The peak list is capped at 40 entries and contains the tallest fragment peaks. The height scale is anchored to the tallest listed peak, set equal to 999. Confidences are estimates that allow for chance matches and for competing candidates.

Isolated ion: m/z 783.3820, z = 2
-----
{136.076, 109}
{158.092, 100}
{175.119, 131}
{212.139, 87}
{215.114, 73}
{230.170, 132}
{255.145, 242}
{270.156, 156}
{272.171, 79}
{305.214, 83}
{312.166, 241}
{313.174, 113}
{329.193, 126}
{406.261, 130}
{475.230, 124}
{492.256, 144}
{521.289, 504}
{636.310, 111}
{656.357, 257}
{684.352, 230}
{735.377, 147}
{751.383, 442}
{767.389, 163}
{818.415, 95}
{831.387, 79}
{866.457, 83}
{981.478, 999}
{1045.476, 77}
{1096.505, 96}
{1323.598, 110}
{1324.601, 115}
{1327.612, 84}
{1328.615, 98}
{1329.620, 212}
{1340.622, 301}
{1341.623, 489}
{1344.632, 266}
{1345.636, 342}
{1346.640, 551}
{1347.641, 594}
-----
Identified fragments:
* 175.119 = y(1)
* 272.171 = y(2)
* 329.193 = y(3)
* 492.256 = y(4)
* 636.310 = y(6)
* 735.377 = y(7)
* 1045.476 = y(9)
* 406.261 = b(1)
* 521.289 = b(2)
* 684.352 = b(3)
* 831.387 = b(4)
* 158.092 = y(1)-NH3
* 255.145 = y(2)-NH3
* 312.166 = y(3)-NH3
* 475.230 = y(4)-NH3
* 818.415 = y(8)-CH4SO
* 981.478 = y(9)-CH4SO
* 1096.505 = y(10)-CH4SO
* 767.389 = b(4)-CH4SO
* 866.457 = b(5)-CH4SO
* 656.357 = a(3)
* 751.383 = precursor-CH4SO 2+
* 136.076 = imm(Y)
* 305.214 = cleaved tag
What it could be:
#1 (tmtpro)-TDYM(ox)VGSYGPR - 99%
Mods: a TMTpro tag on the N-terminus and oxidation on M4
Calculated mass: 1564.7516 Da
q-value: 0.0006
Precursor neutral mass: 1564.749 Da
Residues whose order the peaks leave open: G6-S7

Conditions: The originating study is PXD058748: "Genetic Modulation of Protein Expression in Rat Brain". Sample organism: Rattus norvegicus. Sample conditions: material: whole brain. The proteins were cleaved with trypsin. Measured on Orbitrap Fusion (HCD).